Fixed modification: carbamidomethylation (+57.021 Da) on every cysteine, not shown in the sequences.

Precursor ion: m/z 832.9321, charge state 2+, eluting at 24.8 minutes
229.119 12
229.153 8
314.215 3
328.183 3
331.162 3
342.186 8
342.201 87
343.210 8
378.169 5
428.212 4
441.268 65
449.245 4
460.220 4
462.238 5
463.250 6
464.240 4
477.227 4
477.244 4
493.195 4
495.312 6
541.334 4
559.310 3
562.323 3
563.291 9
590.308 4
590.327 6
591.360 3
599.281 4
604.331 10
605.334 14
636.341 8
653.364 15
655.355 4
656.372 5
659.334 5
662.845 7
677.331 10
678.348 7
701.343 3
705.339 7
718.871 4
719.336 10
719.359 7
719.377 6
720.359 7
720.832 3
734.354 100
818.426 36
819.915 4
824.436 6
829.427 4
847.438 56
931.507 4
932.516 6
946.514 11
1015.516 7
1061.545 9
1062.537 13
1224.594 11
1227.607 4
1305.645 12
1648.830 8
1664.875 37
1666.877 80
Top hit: DILVYDVIGNTWTR [0.99]
PTMs: none; Share of listed intensity explained: 55%; Bonds covered: 9 of 13; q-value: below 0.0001; Source protein: Major facilitator superfamily MFS_1 (Amuc_1424, B2UKX3); Residues: 319-332; Taxon: Akkermansia muciniphila; Residues the ladder does not order: D1-I2, T11-R14
Fragment ions: b2 (229.119), internal DVI (328.183), b3 (342.201), b4 (441.268), y4 (563.291), b5 (604.331), y5 (677.331), b6-H2O (701.343), y12++ (718.871), b6 (719.359), y12++ iso1 (719.377), y6 (734.354), b7 (818.426), y7-H2O (829.427), y7 (847.438), b8 (931.507), y8 (946.514), y10 (1224.594), y11-H2O (1305.645)

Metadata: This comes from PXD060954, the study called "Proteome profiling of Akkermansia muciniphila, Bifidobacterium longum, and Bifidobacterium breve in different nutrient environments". Taxonomy: Akkermansia muciniphila ATCC BAA-835. Conditions of this sample: strain: ATCC BAA-835; treatment: monoculture; medium: BHI base medium; material: cell pellet; time: 24 h. The proteins underwent trypsin digestion. Instrument for these spectra: timsTOF Pro.